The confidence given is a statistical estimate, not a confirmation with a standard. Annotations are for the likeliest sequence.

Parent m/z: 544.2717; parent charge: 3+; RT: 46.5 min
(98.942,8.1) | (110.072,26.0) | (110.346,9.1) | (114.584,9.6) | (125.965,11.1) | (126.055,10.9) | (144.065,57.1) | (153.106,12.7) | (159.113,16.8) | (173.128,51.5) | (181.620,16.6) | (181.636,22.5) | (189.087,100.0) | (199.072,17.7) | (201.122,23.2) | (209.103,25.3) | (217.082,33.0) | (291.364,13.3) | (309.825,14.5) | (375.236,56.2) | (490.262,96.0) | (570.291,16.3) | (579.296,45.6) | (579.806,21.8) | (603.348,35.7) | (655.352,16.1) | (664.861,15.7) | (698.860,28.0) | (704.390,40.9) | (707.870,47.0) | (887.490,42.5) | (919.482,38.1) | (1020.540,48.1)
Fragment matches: y(3) +SLR 375.236; y(4) +D 490.262; y(5) +I 603.348; y(6) +T 704.390; y(8) +SQ 919.482; y(9) +T 1020.540; y(10)²⁺ +H 579.296; y(13)²⁺ +SVA 707.870; b(2) +DT 217.082; y(10)-H2O²⁺ 570.291; y(12)-H2O²⁺ 655.352; y(13)-H2O²⁺ 698.860; b(2)-H2O 199.072; a(2) 189.087; int(SL-CO) 173.128; int(SL) 201.122; int(AH) 209.103; Imm-H 110.072
Interpretation: DTSVAHTSQTIDSLR (0.99)
Modified residues: none; Chemical formula: C66H111N21O27; Precursor mass error: -1.6 ppm; Share of listed intensity explained: 73%; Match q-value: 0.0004; Taxon: Arabidopsis thaliana; Order taken from the database: D1-T2, S3-A5, S8-Q9, S13-R15

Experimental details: In terms of species, the sample is from Arabidopsis thaliana. Experimental condition: genotype: DCS2 overexpression (YFP tag); treatment: immunoprecipitation bait DCS2 (YFP tag). The digest was prepared with trypsin. Fragmentation was carried out by HCD, with Orbitrap Fusion as the instrument.